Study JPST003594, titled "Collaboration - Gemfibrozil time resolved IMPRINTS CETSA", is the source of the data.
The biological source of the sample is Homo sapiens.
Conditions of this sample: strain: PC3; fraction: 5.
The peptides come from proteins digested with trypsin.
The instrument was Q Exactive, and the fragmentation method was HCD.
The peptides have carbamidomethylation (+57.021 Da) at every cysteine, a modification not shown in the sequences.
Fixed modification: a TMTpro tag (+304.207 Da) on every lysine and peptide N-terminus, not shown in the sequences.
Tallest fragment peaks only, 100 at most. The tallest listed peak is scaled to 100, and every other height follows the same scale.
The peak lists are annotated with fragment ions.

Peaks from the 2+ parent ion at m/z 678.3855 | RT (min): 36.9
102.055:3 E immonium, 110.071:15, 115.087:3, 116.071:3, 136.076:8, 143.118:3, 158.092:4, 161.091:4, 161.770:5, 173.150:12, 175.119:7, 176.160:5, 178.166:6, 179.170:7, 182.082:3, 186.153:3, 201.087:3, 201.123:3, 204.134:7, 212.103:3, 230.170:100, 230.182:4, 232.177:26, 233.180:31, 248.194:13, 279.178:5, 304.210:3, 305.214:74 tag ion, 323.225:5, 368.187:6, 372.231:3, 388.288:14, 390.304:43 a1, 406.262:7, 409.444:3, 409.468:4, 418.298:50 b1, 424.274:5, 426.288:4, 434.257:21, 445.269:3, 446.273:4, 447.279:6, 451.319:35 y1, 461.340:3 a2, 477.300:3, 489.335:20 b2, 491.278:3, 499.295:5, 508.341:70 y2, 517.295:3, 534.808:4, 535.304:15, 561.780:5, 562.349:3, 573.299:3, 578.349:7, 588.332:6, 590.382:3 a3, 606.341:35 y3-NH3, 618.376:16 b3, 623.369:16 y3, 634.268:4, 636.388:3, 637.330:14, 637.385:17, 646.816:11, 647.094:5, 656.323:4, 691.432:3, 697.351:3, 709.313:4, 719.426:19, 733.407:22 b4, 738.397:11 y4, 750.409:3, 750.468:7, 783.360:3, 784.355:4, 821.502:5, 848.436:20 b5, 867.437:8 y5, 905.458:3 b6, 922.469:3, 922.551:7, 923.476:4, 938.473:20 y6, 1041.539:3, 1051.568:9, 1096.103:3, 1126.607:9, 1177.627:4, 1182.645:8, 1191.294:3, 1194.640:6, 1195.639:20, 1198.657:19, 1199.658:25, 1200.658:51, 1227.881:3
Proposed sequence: IAEDDGK - 0.99
Modifications: only the fixed ones
Elemental formula: C46[13C]14H100N10[15N]4O20
Calculated mass: 1354.7589 Da
Bond coverage: 6 of 6
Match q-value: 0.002
From protein: Dystroglycan 1 (DAG1, Q14118)
Protein's organism: Homo sapiens
Residues the ladder does not order: none